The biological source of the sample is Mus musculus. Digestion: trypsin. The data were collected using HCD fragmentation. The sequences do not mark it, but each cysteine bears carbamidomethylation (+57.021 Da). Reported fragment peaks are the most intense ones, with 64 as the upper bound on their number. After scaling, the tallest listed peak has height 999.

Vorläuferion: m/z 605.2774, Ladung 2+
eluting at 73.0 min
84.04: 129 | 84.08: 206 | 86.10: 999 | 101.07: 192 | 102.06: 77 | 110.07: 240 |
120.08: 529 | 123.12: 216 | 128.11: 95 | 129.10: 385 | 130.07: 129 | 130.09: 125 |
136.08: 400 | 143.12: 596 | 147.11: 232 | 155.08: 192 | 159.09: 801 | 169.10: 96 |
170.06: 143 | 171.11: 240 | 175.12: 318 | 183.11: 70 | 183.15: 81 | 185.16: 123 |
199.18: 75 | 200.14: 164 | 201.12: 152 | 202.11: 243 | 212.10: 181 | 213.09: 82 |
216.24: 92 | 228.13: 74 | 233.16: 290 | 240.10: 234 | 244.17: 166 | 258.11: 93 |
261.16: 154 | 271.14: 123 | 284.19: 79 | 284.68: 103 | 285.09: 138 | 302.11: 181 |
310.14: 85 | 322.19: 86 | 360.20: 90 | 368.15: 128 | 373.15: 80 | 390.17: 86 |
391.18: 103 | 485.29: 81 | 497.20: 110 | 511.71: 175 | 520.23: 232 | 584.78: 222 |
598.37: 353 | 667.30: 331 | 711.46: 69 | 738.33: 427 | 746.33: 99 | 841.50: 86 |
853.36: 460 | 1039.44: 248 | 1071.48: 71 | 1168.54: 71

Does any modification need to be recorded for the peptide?
None.

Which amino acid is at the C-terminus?
R (arginine).

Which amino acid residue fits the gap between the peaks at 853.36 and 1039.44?
The interval measures 186.08 and matches tryptophan (W), residue mass 186.08.

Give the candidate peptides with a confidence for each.
1) AVWDAFCANR: very high

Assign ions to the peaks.
imm F = 120.08 | a2 = 143.12 | imm W = 159.09 | b2 = 171.11 | y1 = 175.12 | y3 = 360.20 | int. WDA = 373.15 | y8-NH3²⁺ = 511.71 | y4 = 520.23 | y5 = 667.30 | y6 = 738.33 | y7 = 853.36 | y8 = 1039.44

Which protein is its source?
Trafficking protein particle complex subunit 11 (Trappc11, B2RXC1), residues 35 to 44.

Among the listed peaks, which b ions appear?
b2.